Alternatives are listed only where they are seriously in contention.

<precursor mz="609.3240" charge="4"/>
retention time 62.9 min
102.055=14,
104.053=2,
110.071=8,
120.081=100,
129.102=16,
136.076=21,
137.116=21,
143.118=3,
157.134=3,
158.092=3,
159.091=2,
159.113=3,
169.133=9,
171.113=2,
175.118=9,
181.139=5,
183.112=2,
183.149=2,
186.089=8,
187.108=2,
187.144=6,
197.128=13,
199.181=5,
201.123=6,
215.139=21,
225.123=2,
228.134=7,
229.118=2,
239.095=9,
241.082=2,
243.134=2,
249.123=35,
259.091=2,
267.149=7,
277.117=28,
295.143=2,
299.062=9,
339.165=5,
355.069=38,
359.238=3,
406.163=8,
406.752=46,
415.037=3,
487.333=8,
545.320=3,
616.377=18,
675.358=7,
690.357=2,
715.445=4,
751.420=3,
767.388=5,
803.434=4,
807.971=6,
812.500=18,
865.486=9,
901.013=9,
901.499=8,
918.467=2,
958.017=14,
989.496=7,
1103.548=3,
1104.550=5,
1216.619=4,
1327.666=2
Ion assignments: 175.118 (y1 +R) | 359.238 (y3 +AL) | 487.333 (y4 +K) | 616.377 (y5 +E) | 715.445 (y6 +V) | 812.500 (y7 +P) | 406.752 (y7^2+) | 751.420 (y13^2+) | 807.971 (y14^2+ +L) | 865.486 (y15^2+ +D) | 901.013 (y16^2+ +A) | 958.017 (y17^2+ +N) | 277.117 (b2 +FE) | 406.163 (b3 +E) | 158.092 (y1-NH3) | 249.123 (a2) | 169.133 (int. PV-CO) | 187.144 (int. TL-CO) | 197.128 (int. PV) | 201.123 (int. DL-CO) | 215.139 (int. TL) | 225.123 (int. EL-H2O) | 228.134 (int. LN) | 229.118 (int. DL) | 241.082 (int. EE-H2O) | 243.134 (int. EL) | 259.091 (int. EE) | 102.055 (imm(E)) | 120.081 (imm(F))
Peptide: FEELNADLFRGTLDPVEKALR via the M+1 peak - 0.90
PTMs: none
Formula: C109H173N29O34
Share of listed intensity explained: 64%
Bonds covered: 13 of 20
From protein: Heat shock cognate 71 kDa protein (HSPA8, P11142)
Species: Homo sapiens
Residues the ladder does not order: F1-E2, F9-D14, A19-L20

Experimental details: Sample source (organism): Homo sapiens. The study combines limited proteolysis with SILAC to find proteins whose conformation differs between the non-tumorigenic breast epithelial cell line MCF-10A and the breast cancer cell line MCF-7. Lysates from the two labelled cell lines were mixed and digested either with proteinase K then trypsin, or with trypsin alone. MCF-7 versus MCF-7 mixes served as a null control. Experimental condition: material: cell lysate; method: SILAC, Q Exactive; silac pair: MCF-10A vs MCF-7. Digested with trypsin. The method of fragmentation was HCD.